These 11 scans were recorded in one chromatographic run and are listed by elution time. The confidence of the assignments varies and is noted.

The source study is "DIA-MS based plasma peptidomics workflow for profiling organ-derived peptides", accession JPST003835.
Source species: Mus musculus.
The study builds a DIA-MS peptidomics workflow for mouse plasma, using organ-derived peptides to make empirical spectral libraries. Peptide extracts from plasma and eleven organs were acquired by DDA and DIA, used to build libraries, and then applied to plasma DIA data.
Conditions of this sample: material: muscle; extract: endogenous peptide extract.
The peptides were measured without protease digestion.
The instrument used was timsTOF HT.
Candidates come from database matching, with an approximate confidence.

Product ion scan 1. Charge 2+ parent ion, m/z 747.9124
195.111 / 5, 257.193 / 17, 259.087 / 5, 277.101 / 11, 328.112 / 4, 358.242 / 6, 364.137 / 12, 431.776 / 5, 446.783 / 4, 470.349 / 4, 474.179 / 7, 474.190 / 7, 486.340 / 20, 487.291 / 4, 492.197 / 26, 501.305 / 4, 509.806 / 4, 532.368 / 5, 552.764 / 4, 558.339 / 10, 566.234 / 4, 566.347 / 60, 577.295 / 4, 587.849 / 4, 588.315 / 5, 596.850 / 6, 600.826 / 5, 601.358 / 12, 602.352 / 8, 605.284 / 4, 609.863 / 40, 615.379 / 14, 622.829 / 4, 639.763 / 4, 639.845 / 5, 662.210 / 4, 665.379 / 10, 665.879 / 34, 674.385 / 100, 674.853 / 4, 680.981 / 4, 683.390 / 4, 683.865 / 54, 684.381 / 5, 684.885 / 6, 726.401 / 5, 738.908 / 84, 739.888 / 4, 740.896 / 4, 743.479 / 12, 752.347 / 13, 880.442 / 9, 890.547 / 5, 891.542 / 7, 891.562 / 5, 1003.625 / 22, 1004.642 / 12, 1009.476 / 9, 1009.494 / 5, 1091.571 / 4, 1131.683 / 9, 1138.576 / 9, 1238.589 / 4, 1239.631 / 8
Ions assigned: y2 (277.10), y3 (364.14), y4 (492.20), y5 (605.28), y6 (752.35), y7 (880.44), y8 (1009.48), y11 2+ (683.87), b2 (257.19), b3 (358.24), b4 (486.34), b5 (615.38), b6 (743.48), b7 (890.55), b8 (1003.63), b9 (1131.68), b9 2+ (566.35), b10 2+ (609.86), b11 2+ (674.39), y4-H2O (474.18), y11-H2O 2+ (674.85), b10-NH3 2+ (601.36), b11-H2O 2+ (665.38), b11-NH3 2+ (665.88), parent-H2O 2+ (738.91)
Assignment: KKTKEKFLQSEE (0.99)
Error: +0.9 ppm

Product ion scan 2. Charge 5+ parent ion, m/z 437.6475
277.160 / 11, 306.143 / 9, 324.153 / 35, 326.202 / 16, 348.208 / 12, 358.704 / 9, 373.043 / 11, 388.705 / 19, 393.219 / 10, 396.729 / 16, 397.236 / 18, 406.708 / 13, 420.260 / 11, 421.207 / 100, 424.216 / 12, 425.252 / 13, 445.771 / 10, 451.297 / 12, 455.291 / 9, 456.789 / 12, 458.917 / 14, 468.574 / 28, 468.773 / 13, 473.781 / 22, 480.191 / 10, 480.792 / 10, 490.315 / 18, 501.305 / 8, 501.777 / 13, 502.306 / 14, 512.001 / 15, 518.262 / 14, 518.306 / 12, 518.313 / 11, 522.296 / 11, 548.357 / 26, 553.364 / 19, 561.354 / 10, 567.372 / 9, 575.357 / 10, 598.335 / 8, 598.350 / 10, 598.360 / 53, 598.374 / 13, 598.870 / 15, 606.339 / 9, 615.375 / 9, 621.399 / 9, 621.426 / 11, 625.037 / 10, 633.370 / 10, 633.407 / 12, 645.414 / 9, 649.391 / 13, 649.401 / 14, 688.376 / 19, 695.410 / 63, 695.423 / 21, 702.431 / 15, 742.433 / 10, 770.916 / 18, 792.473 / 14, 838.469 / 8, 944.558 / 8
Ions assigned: y4 (501.31), y5 (598.36), y6 (695.41), y6 2+ (348.21), y7 (792.47), y7 2+ (396.73), b3 (324.15), b4 (421.21), b5 (518.26), b3-H2O (306.14), b13-NH3 2+ (688.38), internal PPPK (420.26), internal PPPKK (548.36), internal PPKKTP (649.40)
Assignment: PEPPPEPPKKTPPPPPPKKE (0.90)
Error: +0.9 ppm

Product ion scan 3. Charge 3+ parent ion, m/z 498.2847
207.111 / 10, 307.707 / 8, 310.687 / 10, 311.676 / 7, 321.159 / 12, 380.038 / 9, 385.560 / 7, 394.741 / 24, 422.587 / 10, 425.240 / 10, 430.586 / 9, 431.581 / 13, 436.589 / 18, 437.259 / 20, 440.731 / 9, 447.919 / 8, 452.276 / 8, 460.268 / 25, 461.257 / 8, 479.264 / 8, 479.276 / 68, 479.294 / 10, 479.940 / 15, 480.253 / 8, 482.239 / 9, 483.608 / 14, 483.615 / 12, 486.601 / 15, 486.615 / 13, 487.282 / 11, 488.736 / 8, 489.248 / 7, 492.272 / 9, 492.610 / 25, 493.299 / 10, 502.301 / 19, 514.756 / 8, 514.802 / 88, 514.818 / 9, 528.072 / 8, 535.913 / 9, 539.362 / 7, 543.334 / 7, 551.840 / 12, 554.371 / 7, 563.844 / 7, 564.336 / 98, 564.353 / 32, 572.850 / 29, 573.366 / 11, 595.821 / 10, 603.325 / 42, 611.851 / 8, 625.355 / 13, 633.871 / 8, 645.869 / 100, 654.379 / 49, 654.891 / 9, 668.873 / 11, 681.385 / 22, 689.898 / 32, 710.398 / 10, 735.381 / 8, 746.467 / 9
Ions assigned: y5 2+ (307.71), y7 2+ (394.74), y10 2+ (572.85), y11 2+ (654.38), y11 3+ (436.59), y12 2+ (689.90), y12 3+ (460.27), y13 3+ (479.28), b12 2+ (603.33), y9-NH3 2+ (514.80), y10-H2O 2+ (563.84), y10-NH3 2+ (564.34), y11-NH3 2+ (645.87), y12-NH3 2+ (681.39), parent-NH3 3+ (492.61)
Assignment: GGAYVTRSSAVRLR (0.90)
Error: +3.5 ppm

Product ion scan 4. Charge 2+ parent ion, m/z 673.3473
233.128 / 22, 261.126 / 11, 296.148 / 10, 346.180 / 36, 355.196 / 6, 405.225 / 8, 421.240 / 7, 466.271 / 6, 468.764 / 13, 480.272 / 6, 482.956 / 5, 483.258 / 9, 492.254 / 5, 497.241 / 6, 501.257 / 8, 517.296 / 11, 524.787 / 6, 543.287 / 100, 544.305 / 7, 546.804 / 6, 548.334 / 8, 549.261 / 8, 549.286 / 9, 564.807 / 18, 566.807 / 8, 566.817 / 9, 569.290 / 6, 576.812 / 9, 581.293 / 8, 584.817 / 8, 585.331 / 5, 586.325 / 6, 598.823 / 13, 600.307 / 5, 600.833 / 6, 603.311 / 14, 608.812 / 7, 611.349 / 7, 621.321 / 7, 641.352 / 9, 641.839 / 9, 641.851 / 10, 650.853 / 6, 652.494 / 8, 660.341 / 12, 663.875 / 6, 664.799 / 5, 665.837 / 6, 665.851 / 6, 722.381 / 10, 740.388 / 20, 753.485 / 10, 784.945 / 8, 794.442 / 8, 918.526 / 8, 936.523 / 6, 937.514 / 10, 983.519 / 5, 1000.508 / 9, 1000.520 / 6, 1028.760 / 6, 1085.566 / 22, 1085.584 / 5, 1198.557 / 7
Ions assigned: y3 (346.18), y5 (603.31), y9 (1085.57), y9 2+ (543.29), b2 (261.13), b8 (1000.51), b9 2+ (549.29), b10 2+ (598.82), internal PKE (355.20), internal PKEQ (483.26), internal PKEQK (611.35)
Assignment: M(+15.99)IPKEQKEPVM (0.98)
Error: +1.4 ppm

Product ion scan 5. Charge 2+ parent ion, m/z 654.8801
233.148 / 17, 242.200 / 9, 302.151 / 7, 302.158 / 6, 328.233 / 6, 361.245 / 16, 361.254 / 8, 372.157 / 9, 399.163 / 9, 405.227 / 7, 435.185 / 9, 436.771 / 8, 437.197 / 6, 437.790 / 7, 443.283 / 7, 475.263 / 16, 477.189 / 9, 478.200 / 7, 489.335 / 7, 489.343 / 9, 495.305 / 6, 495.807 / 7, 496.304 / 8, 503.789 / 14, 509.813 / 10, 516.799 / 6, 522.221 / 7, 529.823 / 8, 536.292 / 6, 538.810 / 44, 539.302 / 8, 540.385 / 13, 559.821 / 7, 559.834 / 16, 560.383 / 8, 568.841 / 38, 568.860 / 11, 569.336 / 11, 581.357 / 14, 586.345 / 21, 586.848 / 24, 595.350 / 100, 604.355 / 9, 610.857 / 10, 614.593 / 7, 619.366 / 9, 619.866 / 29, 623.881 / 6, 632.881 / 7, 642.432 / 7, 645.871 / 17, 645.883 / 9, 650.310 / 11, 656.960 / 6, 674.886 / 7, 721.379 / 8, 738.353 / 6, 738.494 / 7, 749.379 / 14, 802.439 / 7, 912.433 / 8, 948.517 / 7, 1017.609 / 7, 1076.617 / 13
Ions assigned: y2 (233.15), y3 (361.25), y4 (489.34), y5 (560.38), y8 2+ (437.79), y9 2+ (495.31), y10 2+ (568.84), y11 2+ (619.37), b4 (435.19), b5 (522.22), b6 (650.31), b7 (749.38), b9 (948.52), b10 (1076.62), b10 2+ (538.81), b11 2+ (595.35), y10-H2O 2+ (559.83), y11-NH3 2+ (610.86), b3-H2O (302.15), b11-H2O 2+ (586.35), b11-NH3 2+ (586.85), parent-H2O 2+ (645.87), internal AKK (328.23), y9 2+ isotope (495.81), y9 2+ 2nd isotope (496.30)
Assignment: ATFDSKVAKKLT (0.99)
Error: +0.6 ppm

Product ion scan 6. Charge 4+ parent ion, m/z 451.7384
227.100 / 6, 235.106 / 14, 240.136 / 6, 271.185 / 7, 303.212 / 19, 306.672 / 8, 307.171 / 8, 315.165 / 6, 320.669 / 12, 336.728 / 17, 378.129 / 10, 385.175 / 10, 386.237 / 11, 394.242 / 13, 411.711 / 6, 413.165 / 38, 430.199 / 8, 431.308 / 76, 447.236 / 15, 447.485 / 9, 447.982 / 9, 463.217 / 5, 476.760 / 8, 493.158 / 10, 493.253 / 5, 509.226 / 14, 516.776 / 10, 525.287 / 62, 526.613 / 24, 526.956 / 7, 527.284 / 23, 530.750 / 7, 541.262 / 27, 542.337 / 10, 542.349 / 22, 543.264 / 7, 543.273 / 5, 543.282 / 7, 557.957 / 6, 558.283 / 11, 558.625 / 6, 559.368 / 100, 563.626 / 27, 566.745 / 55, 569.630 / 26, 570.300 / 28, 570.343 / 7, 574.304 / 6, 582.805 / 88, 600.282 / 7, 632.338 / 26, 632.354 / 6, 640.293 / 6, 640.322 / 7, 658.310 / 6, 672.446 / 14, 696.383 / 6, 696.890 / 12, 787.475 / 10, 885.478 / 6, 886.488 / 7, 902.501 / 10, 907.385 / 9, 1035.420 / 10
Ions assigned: y2 (303.21), y3 (431.31), y4 (559.37), y5 (672.45), y5 2+ (336.73), y6 (787.48), y6 2+ (394.24), y7 (902.50), y8 2+ (525.29), y9 2+ (582.81), y10 2+ (632.34), y11 2+ (696.38), y13 3+ (526.61), y14 3+ (569.63), b2 (227.10), b4 (413.17), b5 (541.26), b6 (640.32), b6 2+ (320.67), b9 2+ (509.23), b10 2+ (566.75), y4-NH3 (542.34), y7-NH3 (885.48), y8-NH3 2+ (516.78), parent-H2O 4+ (447.24), parent-NH3 4+ (447.49), internal GEK (315.17), internal DFD (378.13), internal DFDD (493.16)
Assignment: PEGEKVDFDDIQKKR (0.99)
Error: +4.5 ppm

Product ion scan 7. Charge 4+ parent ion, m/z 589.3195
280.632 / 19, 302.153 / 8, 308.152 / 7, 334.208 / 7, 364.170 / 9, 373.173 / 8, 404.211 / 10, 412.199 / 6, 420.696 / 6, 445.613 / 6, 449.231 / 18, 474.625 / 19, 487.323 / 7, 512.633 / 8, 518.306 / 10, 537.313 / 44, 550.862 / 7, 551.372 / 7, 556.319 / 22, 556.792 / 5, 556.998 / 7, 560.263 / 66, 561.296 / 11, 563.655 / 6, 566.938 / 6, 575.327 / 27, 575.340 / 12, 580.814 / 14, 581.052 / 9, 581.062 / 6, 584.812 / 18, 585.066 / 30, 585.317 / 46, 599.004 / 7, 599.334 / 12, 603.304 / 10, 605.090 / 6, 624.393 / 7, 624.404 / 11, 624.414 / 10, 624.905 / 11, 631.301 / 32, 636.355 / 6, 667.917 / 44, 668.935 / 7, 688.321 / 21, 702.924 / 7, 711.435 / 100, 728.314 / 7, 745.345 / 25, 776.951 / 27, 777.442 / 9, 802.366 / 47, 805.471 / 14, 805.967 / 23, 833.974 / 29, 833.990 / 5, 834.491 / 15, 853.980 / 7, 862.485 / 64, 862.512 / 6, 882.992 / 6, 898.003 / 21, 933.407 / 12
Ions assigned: y9 2+ (550.86), y10 2+ (624.40), y11 2+ (667.92), y11 3+ (445.61), y12 2+ (711.44), y12 3+ (474.63), y13 2+ (776.95), y13 3+ (518.31), y14 2+ (805.47), y14 3+ (537.31), y15 2+ (833.97), y15 3+ (556.32), y16 2+ (862.49), y16 3+ (575.33), y17 2+ (898.00), y17 3+ (599.00), b5 (560.26), b5 2+ (280.63), b6 (631.30), b7 (688.32), b8 (745.35), b8 2+ (373.17), b9 (802.37), b10 (933.41), y12-NH3 2+ (702.92), y16-NH3 2+ (853.98), b8-NH3 (728.31), b8-H2O 2+ (364.17), a6 (603.30), parent-H2O 4+ (584.81), parent-NH3 4+ (585.07), parent-NH3 4+ isotope (585.32), y17 3+ isotope (599.33), y10 2+ isotope (624.91), y14 2+ isotope (805.97)
Assignment: MRGSQAGGGMSSFKTRVKSRIL (0.90)
Error: +0.8 ppm

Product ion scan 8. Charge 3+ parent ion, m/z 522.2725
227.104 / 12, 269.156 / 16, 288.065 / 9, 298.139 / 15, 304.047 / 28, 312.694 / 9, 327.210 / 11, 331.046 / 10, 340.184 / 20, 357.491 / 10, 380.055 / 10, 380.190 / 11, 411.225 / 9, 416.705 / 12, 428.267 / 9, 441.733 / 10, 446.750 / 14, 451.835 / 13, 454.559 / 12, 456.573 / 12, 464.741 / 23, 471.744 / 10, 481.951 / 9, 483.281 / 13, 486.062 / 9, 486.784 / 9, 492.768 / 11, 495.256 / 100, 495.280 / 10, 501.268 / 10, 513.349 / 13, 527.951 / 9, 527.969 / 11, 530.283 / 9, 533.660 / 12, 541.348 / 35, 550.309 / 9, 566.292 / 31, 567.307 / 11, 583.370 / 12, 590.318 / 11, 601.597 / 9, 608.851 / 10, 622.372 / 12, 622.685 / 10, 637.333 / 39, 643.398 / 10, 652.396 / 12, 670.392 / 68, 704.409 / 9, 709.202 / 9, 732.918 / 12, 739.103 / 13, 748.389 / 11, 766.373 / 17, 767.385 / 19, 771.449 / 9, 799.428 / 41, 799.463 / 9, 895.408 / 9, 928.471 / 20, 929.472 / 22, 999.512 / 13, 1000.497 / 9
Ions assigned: y2 (269.16), y4 (495.26), y5 (566.29), y6 (637.33), y7 (766.37), y8 (895.41), b3 (327.21), b4 (428.27), b5 (541.35), b6 (670.39), b7 (799.43), b8 (928.47), b8 2+ (464.74), b9 (999.51), y3-H2O (380.19), a5 (513.35), internal PE (227.10), internal APE (298.14), internal PEI (340.18), internal APEI (411.23), b8 isotope (929.47)
Assignment: GLRTIEEEAAPEIH (0.99)
Error: +4.1 ppm

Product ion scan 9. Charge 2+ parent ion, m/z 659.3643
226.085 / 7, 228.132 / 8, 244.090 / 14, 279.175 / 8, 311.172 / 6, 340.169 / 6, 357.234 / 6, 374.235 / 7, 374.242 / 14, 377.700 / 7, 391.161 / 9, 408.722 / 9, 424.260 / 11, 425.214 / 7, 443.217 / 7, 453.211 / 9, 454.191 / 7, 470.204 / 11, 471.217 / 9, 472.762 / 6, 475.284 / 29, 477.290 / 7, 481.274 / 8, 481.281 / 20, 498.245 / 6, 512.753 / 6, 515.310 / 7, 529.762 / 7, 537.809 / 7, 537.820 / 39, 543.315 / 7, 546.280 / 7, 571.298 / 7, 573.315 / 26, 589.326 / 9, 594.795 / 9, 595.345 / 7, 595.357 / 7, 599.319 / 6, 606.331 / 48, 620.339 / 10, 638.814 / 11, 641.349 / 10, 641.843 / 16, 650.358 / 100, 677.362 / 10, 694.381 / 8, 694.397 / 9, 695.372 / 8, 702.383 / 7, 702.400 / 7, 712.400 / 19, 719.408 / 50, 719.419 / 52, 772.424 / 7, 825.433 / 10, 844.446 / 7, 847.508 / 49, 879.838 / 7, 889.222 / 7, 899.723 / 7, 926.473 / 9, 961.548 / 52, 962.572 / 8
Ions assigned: y3 (374.24), y4 (475.28), y5 (606.33), y6 (719.41), y7 (847.51), y7 2+ (424.26), y8 (961.55), y8 2+ (481.28), y9 2+ (537.82), b2 (244.09), b4 (471.22), b5 (599.32), b6 (712.40), b9 2+ (529.76), y6-NH3 (702.38), y8-NH3 2+ (472.76), b2-H2O (226.09), b4-H2O (453.21), b4-NH3 (454.19), b6-H2O (694.38), b6-NH3 (695.37), b7-H2O (825.43), b8-H2O (926.47), parent-H2O 2+ (650.36)
Assignment: ENLNKLMTNLK (0.99)
Error: +1.4 ppm

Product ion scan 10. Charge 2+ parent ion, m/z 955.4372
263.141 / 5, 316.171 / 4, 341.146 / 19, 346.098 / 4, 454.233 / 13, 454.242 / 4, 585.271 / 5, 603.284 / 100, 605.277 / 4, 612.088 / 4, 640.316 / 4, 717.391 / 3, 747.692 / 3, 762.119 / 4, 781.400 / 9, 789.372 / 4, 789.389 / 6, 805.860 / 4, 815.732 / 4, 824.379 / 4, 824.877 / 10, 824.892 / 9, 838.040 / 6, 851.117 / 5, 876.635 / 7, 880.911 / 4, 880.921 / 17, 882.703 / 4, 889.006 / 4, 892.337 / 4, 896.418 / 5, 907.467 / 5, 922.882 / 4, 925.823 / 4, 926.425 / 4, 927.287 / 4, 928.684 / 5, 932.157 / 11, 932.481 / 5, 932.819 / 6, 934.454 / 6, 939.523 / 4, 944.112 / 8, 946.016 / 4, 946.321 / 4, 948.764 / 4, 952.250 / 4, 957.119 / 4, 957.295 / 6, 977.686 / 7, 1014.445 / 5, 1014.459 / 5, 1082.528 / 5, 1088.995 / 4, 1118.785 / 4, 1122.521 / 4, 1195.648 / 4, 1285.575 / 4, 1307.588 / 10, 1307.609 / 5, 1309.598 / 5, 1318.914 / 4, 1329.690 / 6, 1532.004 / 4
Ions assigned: y2 (263.14), y6 (603.28), y10 (1014.46), y12 (1285.58), b6 (781.40), b7 (896.42), b9 (1122.52), b11 (1307.61), b15 2+ (824.38), b16 2+ (880.91), y6-H2O (585.27), internal PGGE (341.15), internal PGGEL (454.23)
Assignment: SFYLNRDPEGQPGGELM (0.90)
Error: -4.1 ppm

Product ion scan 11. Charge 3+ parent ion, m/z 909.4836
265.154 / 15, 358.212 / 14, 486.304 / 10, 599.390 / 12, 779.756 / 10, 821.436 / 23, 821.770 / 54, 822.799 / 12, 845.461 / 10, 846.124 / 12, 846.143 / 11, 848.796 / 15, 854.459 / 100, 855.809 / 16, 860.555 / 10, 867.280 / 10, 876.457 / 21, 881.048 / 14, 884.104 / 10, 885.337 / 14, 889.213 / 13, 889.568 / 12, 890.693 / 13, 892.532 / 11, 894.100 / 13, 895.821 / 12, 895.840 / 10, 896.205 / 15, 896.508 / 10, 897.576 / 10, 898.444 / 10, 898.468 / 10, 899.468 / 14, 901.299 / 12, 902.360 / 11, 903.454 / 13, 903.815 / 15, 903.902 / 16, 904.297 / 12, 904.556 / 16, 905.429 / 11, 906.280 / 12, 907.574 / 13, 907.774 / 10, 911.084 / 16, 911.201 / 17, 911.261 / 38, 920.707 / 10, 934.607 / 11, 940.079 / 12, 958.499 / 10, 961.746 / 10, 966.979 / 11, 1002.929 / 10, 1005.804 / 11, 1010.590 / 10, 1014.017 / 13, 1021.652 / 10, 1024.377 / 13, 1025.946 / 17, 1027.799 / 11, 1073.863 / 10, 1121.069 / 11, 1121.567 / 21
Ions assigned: y2 (265.15), y20 2+ (1121.07), b3 (358.21), b4 (486.30), b5 (599.39), y20 2+ isotope (1121.57)
Assignment: PLFKLTGQGKQIDDAMRSFAEKVF (0.60)